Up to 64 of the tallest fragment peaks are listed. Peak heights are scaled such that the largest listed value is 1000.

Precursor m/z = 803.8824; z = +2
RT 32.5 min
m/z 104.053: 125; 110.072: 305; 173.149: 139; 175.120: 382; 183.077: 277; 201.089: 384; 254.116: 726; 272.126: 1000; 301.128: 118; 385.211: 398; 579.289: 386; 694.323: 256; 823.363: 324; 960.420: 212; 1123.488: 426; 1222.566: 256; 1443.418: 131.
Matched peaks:
272.126 b3
254.116 b3-H2O
1123.488 y9
385.211 b4
579.289 y5
201.089 b2
175.120 y1
823.363 y7
110.072 imm H
183.077 b2-H2O
694.323 y6
1222.566 y10
960.420 y8
104.053 imm M
Leading candidate: [Acetyl]-GTALVYHEDMTATR
Match probability: 99%
Modifications: acetylation on the N-terminus | Elemental formula: C68H107N19O24S | Monoisotopic mass: 1605.7457 Da | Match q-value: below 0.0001 | Species: Mus musculus | Measured neutral mass: 1605.750 Da | Residues the ladder does not order: G1-T2, M10-T13

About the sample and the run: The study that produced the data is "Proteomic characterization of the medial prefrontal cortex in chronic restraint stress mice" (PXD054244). Origin (species): Mus musculus. Conditions of this sample: material: medial prefrontal cortex. The digesting enzyme was trypsin. What were the spectra measured on? Orbitrap Fusion Lumos.